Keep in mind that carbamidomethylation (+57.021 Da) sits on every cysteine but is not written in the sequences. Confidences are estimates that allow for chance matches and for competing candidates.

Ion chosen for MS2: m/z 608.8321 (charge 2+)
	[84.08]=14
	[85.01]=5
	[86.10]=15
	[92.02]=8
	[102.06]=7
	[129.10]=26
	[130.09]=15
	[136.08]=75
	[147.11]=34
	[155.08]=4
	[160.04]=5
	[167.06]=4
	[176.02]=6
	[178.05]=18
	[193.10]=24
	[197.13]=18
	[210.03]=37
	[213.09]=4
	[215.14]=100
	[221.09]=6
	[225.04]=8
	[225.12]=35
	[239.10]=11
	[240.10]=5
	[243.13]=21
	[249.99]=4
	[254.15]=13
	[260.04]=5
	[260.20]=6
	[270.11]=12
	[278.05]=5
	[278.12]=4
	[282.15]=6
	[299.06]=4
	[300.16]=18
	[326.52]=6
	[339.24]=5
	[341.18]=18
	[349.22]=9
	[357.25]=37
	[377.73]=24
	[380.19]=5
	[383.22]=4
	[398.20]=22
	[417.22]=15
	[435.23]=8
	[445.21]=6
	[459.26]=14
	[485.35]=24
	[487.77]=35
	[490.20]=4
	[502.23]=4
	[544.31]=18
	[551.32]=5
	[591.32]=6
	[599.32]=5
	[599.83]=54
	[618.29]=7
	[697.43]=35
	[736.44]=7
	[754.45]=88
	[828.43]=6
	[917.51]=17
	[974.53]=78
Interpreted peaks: 147.11: y1 | 260.20: y2 | 357.25: y3 | 485.35: y4 | 697.43: y6 | 349.22: y6 2+ | 754.45: y7 | 377.73: y7 2+ | 917.51: y8 | 459.26: y8 2+ | 974.53: y9 | 487.77: y9 2+ | 544.31: y10 2+ | 243.13: b2 | 300.16: b3 | 129.10: y1-H2O | 130.09: y1-NH3 | 339.24: y3-H2O | 736.44: y7-H2O | 225.12: b2-H2O | 282.15: b3-H2O | 445.21: b4-H2O | 502.23: b5-H2O | 102.06: a1 | 215.14: a2 | 599.83: precursor-H2O 2+ | 155.08: internal GP | 193.10: internal GY-CO | 213.09: internal PD | 221.09: internal GY | 270.11: internal GPD | 278.12: internal GYG | 341.18: internal PDK | 398.20: internal GPDK | 551.32: internal PDKPL | 84.08: imm(K-NH3) | 86.10: imm(L/I) | 136.08: imm(Y)
Candidate: ELGYGPDKPLK (confidence 99%)
Modifications: none
Molecular formula: C56H89N13O17
Mass error: -0.2 ppm
Share of listed intensity explained: 81%
Cleavages seen: 9 of 10
Observed mass: 1215.650 Da
Residues whose order the peaks leave open: P6-D7

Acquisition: Protein cleavage by trypsin. Mass spectrometer used: Q Exactive.